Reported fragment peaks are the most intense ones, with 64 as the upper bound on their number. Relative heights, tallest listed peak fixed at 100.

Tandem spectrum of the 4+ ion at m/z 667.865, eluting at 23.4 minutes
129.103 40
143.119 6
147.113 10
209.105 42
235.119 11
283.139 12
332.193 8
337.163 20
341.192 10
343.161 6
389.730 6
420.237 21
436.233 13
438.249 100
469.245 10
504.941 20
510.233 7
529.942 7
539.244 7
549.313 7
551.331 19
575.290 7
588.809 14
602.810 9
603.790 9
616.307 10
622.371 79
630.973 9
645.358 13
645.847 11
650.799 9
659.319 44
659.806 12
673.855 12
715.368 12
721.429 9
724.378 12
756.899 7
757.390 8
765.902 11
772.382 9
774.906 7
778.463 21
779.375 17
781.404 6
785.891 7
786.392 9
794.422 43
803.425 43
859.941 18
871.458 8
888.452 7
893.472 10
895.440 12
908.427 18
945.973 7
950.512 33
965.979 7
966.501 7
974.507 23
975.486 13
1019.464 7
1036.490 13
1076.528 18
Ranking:
  AHQVLLDRENLGTTGIGDGVAIPHGK, probability 99%
Modified residues: none
Explained intensity: 66%
Bond coverage: 19 of 25
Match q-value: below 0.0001
Protein match: PTS fructose transporter subunit IIA (C3Y92_11940, A0A4P6HL22)
Location: 44-69
Order taken from the database: A1-H2, L6-N10, H24-G25
Peak assignments: 129.103 [y1-H2O], 147.113 [y1], 209.105 [b2], 235.119 [internal PH], 337.163 [b3], 341.192 [y3], 343.161 [internal GIGD], 389.730 [y8^2], 420.237 [y4-H2O], 436.233 [b4], 438.249 [y4], 549.313 [b5], 551.331 [y5], 588.809 [b10^2], 602.810 [y13-NH3^2], 622.371 [y6], 645.358 [b11^2], 673.855 [b12^2], 715.368 [b13-H2O^2], 721.429 [y7], 724.378 [b13^2], 765.902 [b14-H2O^2], 774.906 [b14^2], 778.463 [y8], 794.422 [b15-H2O^2], 803.425 [b15^2], 859.941 [y18-NH3^2], 893.472 [y9], 945.973 [b18^2], 950.512 [y10], 965.979 [b19-NH3^2], 974.507 [b19^2]

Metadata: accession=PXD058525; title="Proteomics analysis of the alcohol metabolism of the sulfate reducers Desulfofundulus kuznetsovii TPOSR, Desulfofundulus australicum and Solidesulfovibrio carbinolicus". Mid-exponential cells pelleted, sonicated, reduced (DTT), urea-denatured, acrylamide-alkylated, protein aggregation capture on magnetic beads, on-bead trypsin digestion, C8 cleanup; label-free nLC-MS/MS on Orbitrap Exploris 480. Sample details: material: cells; genotype: wild type; treatment: electron donor: ethanol; dose: 20 mM; medium: sulfate basal medium with cobalt and vitamin B12; time: mid-exponential phase. For digestion, trypsin was used. Mass spectrometer: Orbitrap Exploris 480. Fragmentation method: HCD.